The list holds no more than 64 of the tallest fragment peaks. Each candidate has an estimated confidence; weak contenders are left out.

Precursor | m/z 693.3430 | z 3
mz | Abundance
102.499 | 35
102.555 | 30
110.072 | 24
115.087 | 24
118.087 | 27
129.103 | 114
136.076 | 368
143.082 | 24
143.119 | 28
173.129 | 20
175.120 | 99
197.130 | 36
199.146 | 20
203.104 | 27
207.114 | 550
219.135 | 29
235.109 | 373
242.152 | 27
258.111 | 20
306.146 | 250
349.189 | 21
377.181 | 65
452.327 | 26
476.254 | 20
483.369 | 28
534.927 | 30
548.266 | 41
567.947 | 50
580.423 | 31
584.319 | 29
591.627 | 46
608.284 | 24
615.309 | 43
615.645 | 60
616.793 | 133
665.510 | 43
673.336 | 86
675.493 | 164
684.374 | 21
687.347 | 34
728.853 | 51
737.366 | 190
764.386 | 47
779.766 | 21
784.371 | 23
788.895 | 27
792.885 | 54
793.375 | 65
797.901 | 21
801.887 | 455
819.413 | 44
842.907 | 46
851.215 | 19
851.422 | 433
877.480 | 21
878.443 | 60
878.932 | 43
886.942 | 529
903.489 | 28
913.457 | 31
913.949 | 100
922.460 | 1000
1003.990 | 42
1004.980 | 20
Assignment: AYAAVEQIHFEGMHYRR
Probability: 0.99
Mods: none
Calculated mass: 2076.9952 Da
Matched intensity: 82%
Bond coverage: 11 of 16
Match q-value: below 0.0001
Source protein: Phosphoribosylamine--glycine ligase (purD, A0A1M6IV04)
Protein positions: 396-412
Peak labels:
110.07 → imm H
115.09 → int AA-28
136.08 → imm Y
143.08 → int AA
175.12 → y1
207.11 → a2
235.11 → b2
242.15 → int QI
258.11 → int EQ
306.15 → b3
349.19 → a4
377.18 → b4
476.25 → b5
548.27 → y8^2
591.63 → y14^3
608.28 → y9-17^2
615.31 → y15^3
615.65 → y15^3 13C
616.79 → y9^2
673.34 → y10^2
728.85 → y11-17^2
737.37 → y11^2
792.89 → y12-18^2
793.38 → y12-17^2
801.89 → y12^2
819.41 → y6
842.91 → y13-17^2
851.42 → y13^2
886.94 → y14^2
913.46 → y15-18^2
913.95 → y15-17^2
922.46 → y15^2
1003.99 → y16^2

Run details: The sample was taken from Desulfofundulus sp. TPOSR. Experimental condition: strain: TPOSR (DSM 110707); genome: GCF_011393055.1; material: cells; treatment: lactate (20 mM) as electron donor; time: mid-exponential phase. Protein cleavage by trypsin. Spectra were recorded on Orbitrap Exploris 480 using HCD fragmentation.